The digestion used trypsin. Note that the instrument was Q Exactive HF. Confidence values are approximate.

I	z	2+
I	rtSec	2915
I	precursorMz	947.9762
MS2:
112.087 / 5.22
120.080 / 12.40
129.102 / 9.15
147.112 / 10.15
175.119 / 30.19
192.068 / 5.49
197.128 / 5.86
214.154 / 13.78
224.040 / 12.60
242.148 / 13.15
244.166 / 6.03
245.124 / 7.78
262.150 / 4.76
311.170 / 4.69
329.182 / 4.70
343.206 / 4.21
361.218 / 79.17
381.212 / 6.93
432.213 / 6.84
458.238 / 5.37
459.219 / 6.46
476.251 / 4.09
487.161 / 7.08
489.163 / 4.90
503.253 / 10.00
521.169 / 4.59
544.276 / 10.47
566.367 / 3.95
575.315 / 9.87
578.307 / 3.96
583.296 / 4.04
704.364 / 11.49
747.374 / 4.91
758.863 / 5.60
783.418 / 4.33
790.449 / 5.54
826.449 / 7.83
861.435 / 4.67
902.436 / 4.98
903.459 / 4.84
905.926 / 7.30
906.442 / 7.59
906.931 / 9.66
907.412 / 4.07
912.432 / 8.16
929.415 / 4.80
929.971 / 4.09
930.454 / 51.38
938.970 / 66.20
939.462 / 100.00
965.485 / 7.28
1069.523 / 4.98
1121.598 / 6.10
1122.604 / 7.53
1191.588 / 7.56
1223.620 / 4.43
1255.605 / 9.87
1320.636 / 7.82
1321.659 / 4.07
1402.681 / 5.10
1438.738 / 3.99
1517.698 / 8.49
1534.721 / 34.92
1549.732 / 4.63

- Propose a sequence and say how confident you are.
  QLSFFWRPEEVDVSR, very high

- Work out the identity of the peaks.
  175.119 [y_1]; 262.150 [y_2]; 361.218 [y_3]; 575.315 [y_5]; 704.364 [y_6]; 930.454 [y_8]; 242.148 [b_2]; 329.182 [b_3]; 476.251 [b_4]; 965.485 [b_7]; 1191.588 [b_9]; 1320.636 [b_10]; 1534.721 [b_12]; 245.124 [y_2-NH3]; 343.206 [y_3-H2O]; 912.432 [y_8-H2O]; 1069.523 [y_9-NH3]; 1255.605 [y_10-NH3]; 1549.732 [y_12-NH3]; 311.170 [b_3-H2O]; 458.238 [b_4-H2O]; 459.219 [b_4-NH3]; 1402.681 [b_11-NH3]; 1517.698 [b_12-NH3]; 758.863 [b_12-H2O(2+)]; 214.154 [a_2]; 938.970 [p-H2O(2+)]; 939.462 [p-NH3(2+)]; 112.087 [immonium R-NH3]; 120.080 [immonium F]

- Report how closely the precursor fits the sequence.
  The m/z should be 947.9759 in theory, so the error is +0.3 ppm.

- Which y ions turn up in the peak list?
  y1, y2, y3, y5, y6 and y8.

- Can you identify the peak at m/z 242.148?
  The signal at m/z 242.148 is annotated b_2: the first 2 residues (QL), charge 1+.